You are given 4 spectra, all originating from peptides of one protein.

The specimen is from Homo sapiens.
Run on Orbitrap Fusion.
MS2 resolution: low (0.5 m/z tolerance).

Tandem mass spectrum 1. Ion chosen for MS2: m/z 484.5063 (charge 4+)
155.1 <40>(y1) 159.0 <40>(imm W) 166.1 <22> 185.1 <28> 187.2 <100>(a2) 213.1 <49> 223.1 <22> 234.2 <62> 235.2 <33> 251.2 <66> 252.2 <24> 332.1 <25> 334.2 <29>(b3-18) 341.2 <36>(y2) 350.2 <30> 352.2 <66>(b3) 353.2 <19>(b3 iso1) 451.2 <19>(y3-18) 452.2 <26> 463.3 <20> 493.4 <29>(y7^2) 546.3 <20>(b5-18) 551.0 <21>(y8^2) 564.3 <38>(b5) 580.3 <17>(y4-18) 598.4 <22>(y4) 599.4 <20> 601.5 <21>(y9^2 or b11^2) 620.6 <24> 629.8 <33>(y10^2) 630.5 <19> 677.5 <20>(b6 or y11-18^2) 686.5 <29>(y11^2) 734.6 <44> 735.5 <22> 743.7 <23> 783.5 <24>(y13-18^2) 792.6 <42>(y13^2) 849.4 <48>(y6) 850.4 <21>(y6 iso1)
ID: TLHPDLGTDK[+8.0142]DK[+8.0142]EQWK[+8.0142]
Reliability: 0.99
Could also be: none close

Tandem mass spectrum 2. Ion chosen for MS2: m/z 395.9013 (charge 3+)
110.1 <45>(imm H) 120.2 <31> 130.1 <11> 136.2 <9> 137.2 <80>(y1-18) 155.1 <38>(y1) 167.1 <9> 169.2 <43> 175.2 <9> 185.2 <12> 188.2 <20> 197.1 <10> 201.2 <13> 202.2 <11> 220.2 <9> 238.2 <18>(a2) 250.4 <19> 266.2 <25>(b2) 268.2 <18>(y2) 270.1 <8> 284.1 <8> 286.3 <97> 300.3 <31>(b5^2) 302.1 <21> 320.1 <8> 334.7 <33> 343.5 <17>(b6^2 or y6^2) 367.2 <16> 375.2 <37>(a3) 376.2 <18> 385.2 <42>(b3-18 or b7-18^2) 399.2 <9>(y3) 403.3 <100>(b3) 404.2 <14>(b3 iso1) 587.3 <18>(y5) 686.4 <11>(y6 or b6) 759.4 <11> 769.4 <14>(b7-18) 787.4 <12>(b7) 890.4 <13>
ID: R[+10.0083]VHPVSTMIK[+8.0142]
Reliability: 0.99
Could also be: none close

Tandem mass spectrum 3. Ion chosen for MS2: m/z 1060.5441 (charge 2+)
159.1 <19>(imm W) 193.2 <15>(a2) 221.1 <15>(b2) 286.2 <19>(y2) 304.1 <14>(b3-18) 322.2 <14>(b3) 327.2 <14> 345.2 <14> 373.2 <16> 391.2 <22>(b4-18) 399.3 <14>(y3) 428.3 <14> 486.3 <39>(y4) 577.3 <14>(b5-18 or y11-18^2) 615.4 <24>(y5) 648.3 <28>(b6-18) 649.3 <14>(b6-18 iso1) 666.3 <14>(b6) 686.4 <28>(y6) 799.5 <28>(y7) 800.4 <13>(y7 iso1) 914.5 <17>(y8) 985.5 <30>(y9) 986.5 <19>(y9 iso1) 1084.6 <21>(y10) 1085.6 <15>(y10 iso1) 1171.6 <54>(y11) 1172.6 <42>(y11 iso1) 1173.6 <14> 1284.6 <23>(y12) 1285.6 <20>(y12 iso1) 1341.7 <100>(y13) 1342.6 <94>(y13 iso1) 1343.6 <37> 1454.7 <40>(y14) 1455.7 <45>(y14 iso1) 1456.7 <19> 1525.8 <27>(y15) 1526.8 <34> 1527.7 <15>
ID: GYTSWAIGLSVADLAESIMK[+8.0142]
Reliability: 0.99
Could also be: none close

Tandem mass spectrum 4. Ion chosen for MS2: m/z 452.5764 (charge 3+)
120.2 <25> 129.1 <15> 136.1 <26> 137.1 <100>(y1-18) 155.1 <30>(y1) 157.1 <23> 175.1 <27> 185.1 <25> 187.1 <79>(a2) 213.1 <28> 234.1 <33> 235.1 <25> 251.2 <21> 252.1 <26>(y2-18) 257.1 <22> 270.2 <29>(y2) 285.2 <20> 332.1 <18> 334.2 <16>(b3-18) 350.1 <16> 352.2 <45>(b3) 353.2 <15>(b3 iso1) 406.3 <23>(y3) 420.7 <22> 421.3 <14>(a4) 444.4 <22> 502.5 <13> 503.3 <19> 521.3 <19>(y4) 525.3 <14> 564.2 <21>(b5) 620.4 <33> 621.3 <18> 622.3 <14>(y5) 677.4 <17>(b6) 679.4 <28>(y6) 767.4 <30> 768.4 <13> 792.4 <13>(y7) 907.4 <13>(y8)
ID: TLHPDLGTDK[+8.0142]DK[+8.0142]
Reliability: 0.99
Could also be: none close

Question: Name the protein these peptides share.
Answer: L-lactate dehydrogenase A chain (LDHA, P00338).

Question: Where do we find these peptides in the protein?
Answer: TLHPDLGTDKDK (213-224), TLHPDLGTDKDKEQWK (213-228), GYTSWAIGLSVADLAESIMK (246-265), RVHPVSTMIK (269-278).

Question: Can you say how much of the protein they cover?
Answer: 46 of 332 residues (14%).